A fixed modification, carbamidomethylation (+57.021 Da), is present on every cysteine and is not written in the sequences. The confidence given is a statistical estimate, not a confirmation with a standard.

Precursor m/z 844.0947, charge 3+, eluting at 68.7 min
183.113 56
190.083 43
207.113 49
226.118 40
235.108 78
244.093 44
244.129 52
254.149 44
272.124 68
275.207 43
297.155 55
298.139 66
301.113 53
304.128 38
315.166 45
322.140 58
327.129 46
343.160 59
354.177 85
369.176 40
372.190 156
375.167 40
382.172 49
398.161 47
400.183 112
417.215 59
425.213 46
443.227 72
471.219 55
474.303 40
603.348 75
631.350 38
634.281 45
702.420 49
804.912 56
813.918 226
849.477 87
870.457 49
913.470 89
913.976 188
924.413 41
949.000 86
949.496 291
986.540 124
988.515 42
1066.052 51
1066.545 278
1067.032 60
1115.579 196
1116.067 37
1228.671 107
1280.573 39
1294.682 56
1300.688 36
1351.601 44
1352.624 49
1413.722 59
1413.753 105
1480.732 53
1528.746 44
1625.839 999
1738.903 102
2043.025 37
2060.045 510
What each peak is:
ion	m/z
y2	275.207
y4	474.303
y5	603.348
y6	702.420
y7	849.477
y8	986.540
y9	1115.579
y10	1228.671
y12	1413.753
y14	1625.839
y15	1738.903
y16(2+)	913.470
y17(2+)	949.000
y18	2060.045
y19(2+)	1066.052
b3	244.093
b4	301.113
b5	400.183
b6	471.219
b7	634.281
y14-NH3(2+)	804.912
y18-NH3	2043.025
b5-H2O	382.172
a5	372.190
a6	443.227
internal AY-CO	207.113
internal AY	235.108
internal N[Deamidated]GV	272.124
internal YAS-H2O	304.128
internal YAS	322.140
internal PDN	327.129
internal AN[Deamidated]GV	343.160
y16(2+)+i	913.976
Best candidate: GAN[Deamidated]GVAYASLPDNAIEHFVEQAKK (95%)
Chemical formula: C112H172N30O37
Intensity explained: 64%
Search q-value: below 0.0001
Neutral mass: 2529.262 Da

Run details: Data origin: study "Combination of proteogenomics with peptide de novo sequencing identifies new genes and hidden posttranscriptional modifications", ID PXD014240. organism=Sordaria macrospora. The sample: strain: R19027 (wild type); genotype: wild type; genome: PRJNA391581; material: mycelium; time: 7 days; medium: BMM liquid medium; method: trypsin digestion, pH 8. Protease for the digest: trypsin.